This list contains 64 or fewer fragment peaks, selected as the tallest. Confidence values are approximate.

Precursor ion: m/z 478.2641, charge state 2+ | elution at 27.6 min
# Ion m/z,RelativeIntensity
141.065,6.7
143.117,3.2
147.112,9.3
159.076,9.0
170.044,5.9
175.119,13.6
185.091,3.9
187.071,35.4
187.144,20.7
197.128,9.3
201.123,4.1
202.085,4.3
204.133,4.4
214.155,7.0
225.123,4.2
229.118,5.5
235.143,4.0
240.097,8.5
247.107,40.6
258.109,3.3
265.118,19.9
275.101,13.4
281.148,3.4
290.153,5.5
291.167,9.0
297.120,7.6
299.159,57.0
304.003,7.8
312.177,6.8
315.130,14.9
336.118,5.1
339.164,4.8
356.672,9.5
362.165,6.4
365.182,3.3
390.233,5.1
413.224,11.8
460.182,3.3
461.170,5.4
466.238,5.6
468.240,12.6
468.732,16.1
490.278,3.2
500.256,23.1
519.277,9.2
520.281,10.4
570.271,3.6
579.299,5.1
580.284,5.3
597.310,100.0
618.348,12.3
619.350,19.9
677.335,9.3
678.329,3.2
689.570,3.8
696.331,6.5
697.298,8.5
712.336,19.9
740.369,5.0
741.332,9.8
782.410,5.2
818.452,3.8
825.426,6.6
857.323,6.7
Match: HDGTTALLK
Estimated probability: 90%
Mods: none
Chemical formula: C41H70N12O14
Theoretical neutral mass: 954.5134 Da
Precursor mass error: +0.2 ppm
Share of listed intensity explained: 3%
Bond coverage: 3 of 8
Protein match: Ankyrin repeat domain 29 (ANKRD29, A0AAA9RXZ8)
Location: 209-217
Protein's organism: Bos taurus
What each peak is: 147.11 [y1+]; 696.33 [b7+]; 818.45 [y8+]; 678.33 [b7-H2O+]

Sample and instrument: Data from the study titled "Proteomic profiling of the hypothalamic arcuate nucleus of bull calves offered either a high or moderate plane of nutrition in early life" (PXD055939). The sample analysed here came from Bos taurus. Recorded for this sample: material: hypothalamic arcuate nucleus. The digest was prepared with trypsin. The fragmentation method was HCD, and the measurements were made on Q Exactive HF.